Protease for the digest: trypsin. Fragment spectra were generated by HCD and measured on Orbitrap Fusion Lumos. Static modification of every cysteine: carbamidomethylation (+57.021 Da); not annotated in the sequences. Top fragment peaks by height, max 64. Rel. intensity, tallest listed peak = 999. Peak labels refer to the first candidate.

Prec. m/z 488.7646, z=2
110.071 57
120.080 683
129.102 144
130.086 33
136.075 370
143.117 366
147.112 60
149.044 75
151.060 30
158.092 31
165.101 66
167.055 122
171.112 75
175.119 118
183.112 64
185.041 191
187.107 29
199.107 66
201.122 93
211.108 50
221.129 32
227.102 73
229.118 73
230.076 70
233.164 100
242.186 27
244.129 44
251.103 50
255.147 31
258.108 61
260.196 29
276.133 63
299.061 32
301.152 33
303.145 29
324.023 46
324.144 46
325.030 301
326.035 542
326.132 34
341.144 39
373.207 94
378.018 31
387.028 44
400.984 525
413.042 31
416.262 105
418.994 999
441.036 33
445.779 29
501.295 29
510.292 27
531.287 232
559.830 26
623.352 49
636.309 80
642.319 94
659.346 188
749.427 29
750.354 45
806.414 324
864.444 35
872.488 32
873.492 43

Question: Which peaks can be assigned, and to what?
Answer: 175.119 y1 +R, 416.262 y3 +QL, 531.287 y4 +D, 659.346 y5 +Q, 806.414 y6 +F, 171.112 b2 +GI, 158.092 y1-NH3, 642.319 y5-NH3, 143.117 a2, 120.080 immonium F

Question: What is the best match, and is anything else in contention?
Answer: GIFQDQLR (prob. 99%)

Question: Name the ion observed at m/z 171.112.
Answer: m/z 171.112 is b2: the first 2 residues (GI), charge 1+.

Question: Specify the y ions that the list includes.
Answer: y1, y3, y4, y5 and y6.